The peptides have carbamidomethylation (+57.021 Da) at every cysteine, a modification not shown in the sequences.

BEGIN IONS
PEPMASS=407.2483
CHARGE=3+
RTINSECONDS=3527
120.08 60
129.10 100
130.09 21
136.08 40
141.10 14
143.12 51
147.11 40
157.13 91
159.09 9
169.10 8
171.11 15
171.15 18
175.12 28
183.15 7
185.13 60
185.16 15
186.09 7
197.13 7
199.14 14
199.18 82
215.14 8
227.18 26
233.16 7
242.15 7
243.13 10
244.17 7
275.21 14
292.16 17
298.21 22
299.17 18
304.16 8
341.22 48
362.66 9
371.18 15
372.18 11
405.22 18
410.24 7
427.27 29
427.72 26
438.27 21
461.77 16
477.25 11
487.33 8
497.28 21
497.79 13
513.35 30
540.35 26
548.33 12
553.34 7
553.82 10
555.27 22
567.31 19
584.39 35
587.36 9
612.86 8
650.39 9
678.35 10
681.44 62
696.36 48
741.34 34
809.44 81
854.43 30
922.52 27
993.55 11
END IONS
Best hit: ILALLEEYKK
Match confidence: high
Alternative assignments: none close
Modifications: none
Molecular formula: C58H98N12O16
Matched intensity: 41%
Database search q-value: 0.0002
Neutral mass: 1218.723 Da
Annotated peaks: {"y1-H2O": 129.10, "y1-NH3": 130.09, "Imm-Y": 136.08, "y1": 147.11, "a2": 199.18, "b2": 227.18, "y2": 275.21, "b3": 298.21, "internal LEE": 372.18, "y6(2+)": 405.22, "y3": 438.27, "y7(2+)": 461.77, "y8(2+)": 497.28, "y9(2+)": 553.82, "y4": 567.31, "y5-H2O": 678.35, "y5": 696.36, "y6": 809.44, "y7": 922.52, "y8": 993.55}

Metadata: enzyme=trypsin. MS/MS fragmentation: HCD.